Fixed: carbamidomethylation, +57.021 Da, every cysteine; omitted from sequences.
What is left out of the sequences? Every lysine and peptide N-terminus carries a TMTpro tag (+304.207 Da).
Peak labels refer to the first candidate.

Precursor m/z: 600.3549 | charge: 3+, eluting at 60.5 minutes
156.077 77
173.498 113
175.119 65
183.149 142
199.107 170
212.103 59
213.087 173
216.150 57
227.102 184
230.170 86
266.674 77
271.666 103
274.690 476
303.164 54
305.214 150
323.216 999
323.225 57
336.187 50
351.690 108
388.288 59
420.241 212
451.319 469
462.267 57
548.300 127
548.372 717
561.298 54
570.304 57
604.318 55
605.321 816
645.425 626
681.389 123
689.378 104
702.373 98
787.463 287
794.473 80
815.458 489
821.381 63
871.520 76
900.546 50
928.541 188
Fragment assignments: 199.107 PE-CO internal | 227.102 PE internal | 274.690 y_2++ | 305.214 cleaved tag | 323.216 y_3++ | 420.241 b_1+ | 451.319 y_1+ | 548.300 b_2+ | 548.372 y_2+ | 605.321 b_3+ | 645.425 y_3+ | 702.373 b_4+ | 787.463 a_5+ | 815.458 b_5+ | 871.520 y_5+ | 900.546 a_6+ | 928.541 b_6+
First choice: DQGPILPEPPK [99%]
Modified residues: only the fixed ones; Precursor error: -3.2 ppm; Matched intensity: 77%; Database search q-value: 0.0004; From protein: Microtubule-associated protein 6 (Map6, Q63560); Residues: 864-874; Organism: Rattus norvegicus; Neutral mass: 1798.043 Da

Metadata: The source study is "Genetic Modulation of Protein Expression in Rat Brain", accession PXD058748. Sample from Rattus norvegicus. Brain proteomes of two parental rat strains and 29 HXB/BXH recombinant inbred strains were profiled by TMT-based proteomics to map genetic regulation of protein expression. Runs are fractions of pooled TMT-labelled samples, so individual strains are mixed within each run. Experimental condition: material: whole brain. enzyme=trypsin. Fragmentation: HCD; instrument: Orbitrap Fusion.